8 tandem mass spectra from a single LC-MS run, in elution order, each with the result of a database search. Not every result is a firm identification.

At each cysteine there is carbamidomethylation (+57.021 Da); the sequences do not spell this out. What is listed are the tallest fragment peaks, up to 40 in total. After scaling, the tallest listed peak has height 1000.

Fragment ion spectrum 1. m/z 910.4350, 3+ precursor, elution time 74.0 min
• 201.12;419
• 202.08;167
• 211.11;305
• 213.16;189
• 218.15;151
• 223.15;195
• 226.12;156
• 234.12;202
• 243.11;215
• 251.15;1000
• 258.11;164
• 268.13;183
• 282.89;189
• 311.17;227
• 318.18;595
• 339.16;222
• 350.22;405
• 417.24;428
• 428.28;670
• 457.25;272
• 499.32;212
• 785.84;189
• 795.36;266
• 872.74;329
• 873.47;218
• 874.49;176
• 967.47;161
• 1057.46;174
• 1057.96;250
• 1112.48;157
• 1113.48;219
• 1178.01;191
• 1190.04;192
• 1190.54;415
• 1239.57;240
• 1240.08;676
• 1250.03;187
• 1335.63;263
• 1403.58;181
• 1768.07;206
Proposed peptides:
#1 IHVSDQDLQNSNSSVDDSRLEELK isolated at M+1, probability 50%
Peaks accounted for:
• 201.12;419 ?
• 202.08;167 ?
• 211.11;305 ?
• 213.16;189 ?
• 218.15;151 ?
• 223.15;195 a2
• 226.12;156 ?
• 234.12;202 ?
• 243.11;215 ?
• 251.15;1000 b2
• 258.11;164 ?
• 268.13;183 ?
• 282.89;189 ?
• 311.17;227 ?
• 318.18;595 ?
• 339.16;222 ?
• 350.22;405 b3
• 417.24;428 ?
• 428.28;670 ?
• 457.25;272 ?
• 499.32;212 ?
• 785.84;189 ?
• 795.36;266 b7
• 872.74;329 ?
• 873.47;218 ?
• 874.49;176 y7
• 967.47;161 y17(2+)
• 1057.46;174 ?
• 1057.96;250 ?
• 1112.48;157 ?
• 1113.48;219 ?
• 1178.01;191 ?
• 1190.04;192 y21(2+)
• 1190.54;415 y21(2+) isotope
• 1239.57;240 y22(2+)
• 1240.08;676 y22(2+) isotope
• 1250.03;187 ?
• 1335.63;263 ?
• 1403.58;181 ?
• 1768.07;206 ?

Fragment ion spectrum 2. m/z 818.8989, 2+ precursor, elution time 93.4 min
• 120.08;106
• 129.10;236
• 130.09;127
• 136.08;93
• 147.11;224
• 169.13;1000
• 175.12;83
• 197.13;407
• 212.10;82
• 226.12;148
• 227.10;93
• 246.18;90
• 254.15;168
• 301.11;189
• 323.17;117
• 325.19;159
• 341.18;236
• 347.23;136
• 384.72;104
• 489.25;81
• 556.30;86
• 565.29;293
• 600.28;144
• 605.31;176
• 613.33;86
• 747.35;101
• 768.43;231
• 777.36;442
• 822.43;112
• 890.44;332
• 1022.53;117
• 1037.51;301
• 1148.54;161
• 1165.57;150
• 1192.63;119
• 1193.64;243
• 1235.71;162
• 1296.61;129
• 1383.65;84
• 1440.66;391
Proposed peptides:
#1 PVGSMQFLGDEETVK, probability 99%
Modified residues: none
Calculated mass: 1635.7814 Da
Protein match: Phosphoglycerate mutase (pgam1b, A0A671TEY4)
Peaks accounted for:
• 120.08;106 imm. F
• 129.10;236 y1-H2O
• 130.09;127 y1-NH3
• 136.08;93 ?
• 147.11;224 y1
• 169.13;1000 a2
• 175.12;83 ?
• 197.13;407 b2
• 212.10;82 ?
• 226.12;148 ?
• 227.10;93 ?
• 246.18;90 y2
• 254.15;168 b3
• 301.11;189 ?
• 323.17;117 b4-H2O
• 325.19;159 ?
• 341.18;236 b4
• 347.23;136 y3
• 384.72;104 ?
• 489.25;81 ?
• 556.30;86 ?
• 565.29;293 ?
• 600.28;144 b6
• 605.31;176 y5
• 613.33;86 ?
• 747.35;101 b7
• 768.43;231 ?
• 777.36;442 y7
• 822.43;112 ?
• 890.44;332 y8
• 1022.53;117 ?
• 1037.51;301 y9
• 1148.54;161 y10-NH3
• 1165.57;150 y10
• 1192.63;119 ?
• 1193.64;243 ?
• 1235.71;162 ?
• 1296.61;129 y11
• 1383.65;84 y12
• 1440.66;391 y13

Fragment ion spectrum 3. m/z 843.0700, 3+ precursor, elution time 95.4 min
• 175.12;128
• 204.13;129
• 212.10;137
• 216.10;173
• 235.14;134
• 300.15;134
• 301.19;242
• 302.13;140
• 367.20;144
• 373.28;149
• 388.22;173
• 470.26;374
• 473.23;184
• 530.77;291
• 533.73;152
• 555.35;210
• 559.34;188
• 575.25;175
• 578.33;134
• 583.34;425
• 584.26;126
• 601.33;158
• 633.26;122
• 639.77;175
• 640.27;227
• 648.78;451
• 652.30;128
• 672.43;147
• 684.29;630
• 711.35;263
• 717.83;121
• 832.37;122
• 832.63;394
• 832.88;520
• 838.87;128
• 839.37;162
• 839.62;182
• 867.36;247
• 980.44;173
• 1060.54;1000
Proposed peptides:
#1 SVEM(ox)HHESLTEAVPGDNVGFNIK isolated at M+1, probability 90%
Modified residues: oxidation on M4
Calculated mass: 2525.1857 Da
Protein match: Elongation factor 1-alpha (LOC115578801, A0A671YY60)
Peaks accounted for:
• 175.12;128 ?
• 204.13;129 ?
• 212.10;137 ?
• 216.10;173 ?
• 235.14;134 ?
• 300.15;134 int(EAV)
• 301.19;242 ?
• 302.13;140 int(TEA)
• 367.20;144 ?
• 373.28;149 ?
• 388.22;173 ?
• 470.26;374 ?
• 473.23;184 ?
• 530.77;291 y10(2+)
• 533.73;152 b9(2+)
• 555.35;210 ?
• 559.34;188 ?
• 575.25;175 b10-H2O(2+)
• 578.33;134 y5
• 583.34;425 ?
• 584.26;126 b10(2+)
• 601.33;158 ?
• 633.26;122 ?
• 639.77;175 b11-H2O(2+)
• 640.27;227 b11-H2O(2+) isotope
• 648.78;451 b11(2+)
• 652.30;128 ?
• 672.43;147 ?
• 684.29;630 b12(2+)
• 711.35;263 ?
• 717.83;121 ?
• 832.37;122 ?
• 832.63;394 ?
• 832.88;520 ?
• 838.87;128 ?
• 839.37;162 ?
• 839.62;182 ?
• 867.36;247 ?
• 980.44;173 ?
• 1060.54;1000 y10

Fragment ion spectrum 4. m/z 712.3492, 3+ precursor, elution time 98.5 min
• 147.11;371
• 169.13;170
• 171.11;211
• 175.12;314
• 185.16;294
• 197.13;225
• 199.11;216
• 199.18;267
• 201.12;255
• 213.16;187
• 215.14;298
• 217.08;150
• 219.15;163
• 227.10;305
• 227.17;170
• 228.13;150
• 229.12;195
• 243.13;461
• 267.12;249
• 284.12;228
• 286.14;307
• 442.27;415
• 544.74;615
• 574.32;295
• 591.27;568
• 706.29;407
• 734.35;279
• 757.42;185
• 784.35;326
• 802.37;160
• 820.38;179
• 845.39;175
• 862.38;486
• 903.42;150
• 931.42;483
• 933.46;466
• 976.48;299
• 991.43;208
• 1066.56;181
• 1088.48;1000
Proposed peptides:
#1 EGRPSGEAFVELETEEDLK, probability 65%
Peaks accounted for:
• 147.11;371 y1
• 169.13;170 ?
• 171.11;211 ?
• 175.12;314 ?
• 185.16;294 ?
• 197.13;225 ?
• 199.11;216 ?
• 199.18;267 ?
• 201.12;255 ?
• 213.16;187 ?
• 215.14;298 ?
• 217.08;150 ?
• 219.15;163 ?
• 227.10;305 ?
• 227.17;170 ?
• 228.13;150 ?
• 229.12;195 ?
• 243.13;461 ?
• 267.12;249 ?
• 284.12;228 ?
• 286.14;307 ?
• 442.27;415 ?
• 544.74;615 y9-NH3(2+)
• 574.32;295 ?
• 591.27;568 ?
• 706.29;407 ?
• 734.35;279 y6
• 757.42;185 ?
• 784.35;326 b8
• 802.37;160 ?
• 820.38;179 ?
• 845.39;175 y7-H2O
• 862.38;486 ?
• 903.42;150 a9
• 931.42;483 b9
• 933.46;466 ?
• 976.48;299 y8
• 991.43;208 ?
• 1066.56;181 ?
• 1088.48;1000 y9-NH3

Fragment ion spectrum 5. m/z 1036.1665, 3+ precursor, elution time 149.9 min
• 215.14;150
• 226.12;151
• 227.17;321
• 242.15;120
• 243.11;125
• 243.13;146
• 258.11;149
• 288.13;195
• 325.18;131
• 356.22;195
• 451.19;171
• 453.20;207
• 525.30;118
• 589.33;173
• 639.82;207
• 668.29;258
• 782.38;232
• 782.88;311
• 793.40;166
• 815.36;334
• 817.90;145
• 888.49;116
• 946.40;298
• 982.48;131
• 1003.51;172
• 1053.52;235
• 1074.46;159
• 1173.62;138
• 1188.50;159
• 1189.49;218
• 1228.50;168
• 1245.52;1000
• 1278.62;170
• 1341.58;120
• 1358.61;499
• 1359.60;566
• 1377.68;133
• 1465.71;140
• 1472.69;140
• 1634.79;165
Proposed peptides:
#1 LLEMNLMHAPQVADAILGNQMFTNYDR isolated at M+1, probability 80%
Peaks accounted for:
• 215.14;150 int(LE-CO)
• 226.12;151 int(PQ)
• 227.17;321 b2
• 242.15;120 ?
• 243.11;125 int(NQ)
• 243.13;146 int(LE)
• 258.11;149 int(ADA)
• 288.13;195 ?
• 325.18;131 int(PQV)
• 356.22;195 b3
• 451.19;171 ?
• 453.20;207 y3
• 525.30;118 ?
• 589.33;173 ?
• 639.82;207 b11(2+)
• 668.29;258 y5
• 782.38;232 b14(2+)
• 782.88;311 b14(2+) isotope
• 793.40;166 ?
• 815.36;334 y6
• 817.90;145 b15(2+)
• 888.49;116 ?
• 946.40;298 y7
• 982.48;131 b8
• 1003.51;172 ?
• 1053.52;235 b9
• 1074.46;159 y8
• 1173.62;138 ?
• 1188.50;159 y9
• 1189.49;218 ?
• 1228.50;168 y10-NH3
• 1245.52;1000 y10
• 1278.62;170 b11
• 1341.58;120 y11-NH3
• 1358.61;499 y11
• 1359.60;566 y11 isotope
• 1377.68;133 b12
• 1465.71;140 ?
• 1472.69;140 ?
• 1634.79;165 b15

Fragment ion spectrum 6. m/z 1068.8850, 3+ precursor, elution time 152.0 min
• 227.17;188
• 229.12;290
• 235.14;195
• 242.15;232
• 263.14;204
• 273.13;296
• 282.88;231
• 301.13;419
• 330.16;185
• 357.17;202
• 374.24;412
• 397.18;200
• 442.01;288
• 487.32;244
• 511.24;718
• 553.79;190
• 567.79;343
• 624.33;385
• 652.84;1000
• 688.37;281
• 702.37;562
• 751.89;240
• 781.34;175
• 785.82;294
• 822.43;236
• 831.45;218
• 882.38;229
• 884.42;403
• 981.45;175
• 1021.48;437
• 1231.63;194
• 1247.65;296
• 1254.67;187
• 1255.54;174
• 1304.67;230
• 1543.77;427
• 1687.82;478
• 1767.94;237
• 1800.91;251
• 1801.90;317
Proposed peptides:
#1 HYLDQLNHILGVLGSPSQEDLNCIINLK isolated at M+1, probability 85%
Modified residues: only the fixed ones
Calculated mass: 3202.6445 Da
Protein match: Mitogen-activated protein kinase (MAPK3, A0A671UCI2)
Peaks accounted for:
• 227.17;188 int(IL)
• 229.12;290 int(LD)
• 235.14;195 ?
• 242.15;232 int(QL)
• 263.14;204 ?
• 273.13;296 a2
• 282.88;231 ?
• 301.13;419 b2
• 330.16;185 ?
• 357.17;202 int(LDQ)
• 374.24;412 y3
• 397.18;200 ?
• 442.01;288 ?
• 487.32;244 y4
• 511.24;718 b8(2+)
• 553.79;190 ?
• 567.79;343 b9(2+)
• 624.33;385 b10(2+)
• 652.84;1000 b11(2+)
• 688.37;281 ?
• 702.37;562 b12(2+)
• 751.89;240 ?
• 781.34;175 ?
• 785.82;294 ?
• 822.43;236 b15-NH3(2+)
• 831.45;218 ?
• 882.38;229 ?
• 884.42;403 b7
• 981.45;175 ?
• 1021.48;437 b8
• 1231.63;194 y10
• 1247.65;296 b10
• 1254.67;187 ?
• 1255.54;174 ?
• 1304.67;230 b11
• 1543.77;427 y13
• 1687.82;478 y15
• 1767.94;237 ?
• 1800.91;251 y16
• 1801.90;317 y16 isotope

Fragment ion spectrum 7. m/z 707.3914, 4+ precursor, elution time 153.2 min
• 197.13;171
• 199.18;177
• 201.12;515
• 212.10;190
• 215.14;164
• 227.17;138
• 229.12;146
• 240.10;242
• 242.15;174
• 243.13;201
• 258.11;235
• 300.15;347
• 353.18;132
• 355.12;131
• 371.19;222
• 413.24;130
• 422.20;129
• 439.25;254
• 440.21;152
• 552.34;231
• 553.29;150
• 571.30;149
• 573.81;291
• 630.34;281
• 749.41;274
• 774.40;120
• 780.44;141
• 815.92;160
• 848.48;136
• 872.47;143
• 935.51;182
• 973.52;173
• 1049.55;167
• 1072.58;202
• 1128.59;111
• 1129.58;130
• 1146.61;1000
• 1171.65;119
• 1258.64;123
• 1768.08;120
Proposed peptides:
#1 SISTSIPVLELIDALQPNSVNFELVK, probability 60%
Peaks accounted for:
• 197.13;171 ?
• 199.18;177 ?
• 201.12;515 b2
• 212.10;190 ?
• 215.14;164 ?
• 227.17;138 ?
• 229.12;146 ?
• 240.10;242 ?
• 242.15;174 ?
• 243.13;201 ?
• 258.11;235 ?
• 300.15;347 int(IDA)
• 353.18;132 ?
• 355.12;131 ?
• 371.19;222 b4-H2O
• 413.24;130 int(LIDA)
• 422.20;129 ?
• 439.25;254 int(PVLE)
• 440.21;152 ?
• 552.34;231 int(PVLEL)
• 553.29;150 ?
• 571.30;149 b6-H2O
• 573.81;291 y10(2+)
• 630.34;281 ?
• 749.41;274 y6
• 774.40;120 ?
• 780.44;141 ?
• 815.92;160 ?
• 848.48;136 y7
• 872.47;143 ?
• 935.51;182 y8
• 973.52;173 ?
• 1049.55;167 y9
• 1072.58;202 ?
• 1128.59;111 y10-H2O
• 1129.58;130 y10-NH3
• 1146.61;1000 y10
• 1171.65;119 ?
• 1258.64;123 ?
• 1768.08;120 ?

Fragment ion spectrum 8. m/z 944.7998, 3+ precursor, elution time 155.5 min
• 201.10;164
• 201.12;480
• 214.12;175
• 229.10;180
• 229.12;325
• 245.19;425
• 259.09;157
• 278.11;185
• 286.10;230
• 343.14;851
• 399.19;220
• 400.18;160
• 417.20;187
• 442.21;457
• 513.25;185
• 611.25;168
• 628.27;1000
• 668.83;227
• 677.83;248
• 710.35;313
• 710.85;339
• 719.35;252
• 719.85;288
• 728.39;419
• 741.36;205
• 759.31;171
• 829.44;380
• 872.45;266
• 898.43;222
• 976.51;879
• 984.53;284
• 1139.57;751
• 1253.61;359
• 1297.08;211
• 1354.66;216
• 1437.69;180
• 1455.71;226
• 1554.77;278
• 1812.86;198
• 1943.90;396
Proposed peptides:
#1 TLRDIETFYNTTVEEM(ox)PMNVADLL isolated at M+1, probability 80%
#2 TLRDIETFYNTTVEEMPM(ox)NVADLL isolated at M+1, probability 10%
The fragments leave the site open.
Protein match: RNA helicase (LOC115589498, A0A671XIM0)
Peaks accounted for, assuming the first:
• 201.10;164 int(PM-CO)
• 201.12;480 int(TV)
• 214.12;175 int(NV)
• 229.10;180 int(PM)
• 229.12;325 int(DI)
• 245.19;425 y2
• 259.09;157 int(EE)
• 278.11;185 int(YN)
• 286.10;230 ?
• 343.14;851 int(PMN)
• 399.19;220 ?
• 400.18;160 int(NVAD)
• 417.20;187 ?
• 442.21;457 int(PMNV)
• 513.25;185 int(PMNVA)
• 611.25;168 ?
• 628.27;1000 int(PMNVAD)
• 668.83;227 b11-H2O(2+)
• 677.83;248 b11(2+)
• 710.35;313 ?
• 710.85;339 ?
• 719.35;252 b12-H2O(2+)
• 719.85;288 b12-H2O(2+) isotope
• 728.39;419 b6
• 741.36;205 ?
• 759.31;171 ?
• 829.44;380 b7
• 872.45;266 y8
• 898.43;222 b15-NH3(2+)
• 976.51;879 b8
• 984.53;284 ?
• 1139.57;751 b9
• 1253.61;359 b10
• 1297.08;211 ?
• 1354.66;216 b11
• 1437.69;180 b12-H2O
• 1455.71;226 b12
• 1554.77;278 b13
• 1812.86;198 b15
• 1943.90;396 ?

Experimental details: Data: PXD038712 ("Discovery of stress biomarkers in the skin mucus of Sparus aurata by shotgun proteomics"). The sample material stems from Sparus aurata. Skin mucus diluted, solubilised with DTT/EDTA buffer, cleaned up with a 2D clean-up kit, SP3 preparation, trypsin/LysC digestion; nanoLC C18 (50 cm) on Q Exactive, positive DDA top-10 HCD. Recorded for this sample: material: skin mucus; treatment: hypoxia. Protein digestion was performed with trypsin. The mass spectrometer was Q Exactive.